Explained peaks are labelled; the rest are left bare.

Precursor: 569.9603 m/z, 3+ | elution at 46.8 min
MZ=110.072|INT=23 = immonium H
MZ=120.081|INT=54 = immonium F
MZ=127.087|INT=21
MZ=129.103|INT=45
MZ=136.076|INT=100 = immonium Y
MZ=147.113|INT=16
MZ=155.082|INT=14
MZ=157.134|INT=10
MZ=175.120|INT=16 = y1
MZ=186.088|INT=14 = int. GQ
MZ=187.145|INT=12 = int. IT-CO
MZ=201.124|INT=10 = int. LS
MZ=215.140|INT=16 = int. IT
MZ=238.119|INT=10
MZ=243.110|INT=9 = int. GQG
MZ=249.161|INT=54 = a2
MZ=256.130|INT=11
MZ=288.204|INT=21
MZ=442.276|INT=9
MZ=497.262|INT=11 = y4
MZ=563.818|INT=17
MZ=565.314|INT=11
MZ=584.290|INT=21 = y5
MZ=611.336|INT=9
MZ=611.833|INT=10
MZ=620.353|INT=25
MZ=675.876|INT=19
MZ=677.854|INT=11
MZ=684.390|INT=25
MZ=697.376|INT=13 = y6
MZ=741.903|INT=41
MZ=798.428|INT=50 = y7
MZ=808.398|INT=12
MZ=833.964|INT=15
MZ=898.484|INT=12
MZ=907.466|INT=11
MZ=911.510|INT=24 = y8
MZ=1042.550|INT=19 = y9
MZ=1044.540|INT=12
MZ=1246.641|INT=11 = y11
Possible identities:
- YIGQGFMITLSHANR | 99%
Chemical formula: C76H118N22O21S
Calculated mass: 1706.8563 Da
Mass error: +1.6 ppm
Bond coverage: 8 of 14

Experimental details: Peptides were generated by digestion with trypsin. Peptides were fragmented with HCD.